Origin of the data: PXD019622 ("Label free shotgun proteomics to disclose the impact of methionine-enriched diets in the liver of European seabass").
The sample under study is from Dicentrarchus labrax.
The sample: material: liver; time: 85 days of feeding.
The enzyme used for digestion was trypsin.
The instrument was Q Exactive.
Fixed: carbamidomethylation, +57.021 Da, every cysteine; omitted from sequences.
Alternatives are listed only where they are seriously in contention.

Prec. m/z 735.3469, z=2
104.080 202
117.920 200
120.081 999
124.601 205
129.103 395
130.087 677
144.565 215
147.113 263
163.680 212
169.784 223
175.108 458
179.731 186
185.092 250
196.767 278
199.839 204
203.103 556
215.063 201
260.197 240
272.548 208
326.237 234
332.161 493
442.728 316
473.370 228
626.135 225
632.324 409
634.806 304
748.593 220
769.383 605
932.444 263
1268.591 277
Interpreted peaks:
120.081: imm F
129.103: y1-18
130.087: y1-17
147.113: y1
175.108: a2
185.092: b2-18
203.103: b2
260.197: y2
332.161: b3-18
632.324: y5
769.383: y6
932.444: y7
Peptide candidates:
1) TTFSTYHDEQLK 99%
Molecular formula: C65H96N16O23 | Error: -2.8 ppm | Explained intensity: 58% | Cleavages seen: 6 of 11 | Neutral mass: 1468.679 Da | Order taken from the database: F3-T5, D8-Q10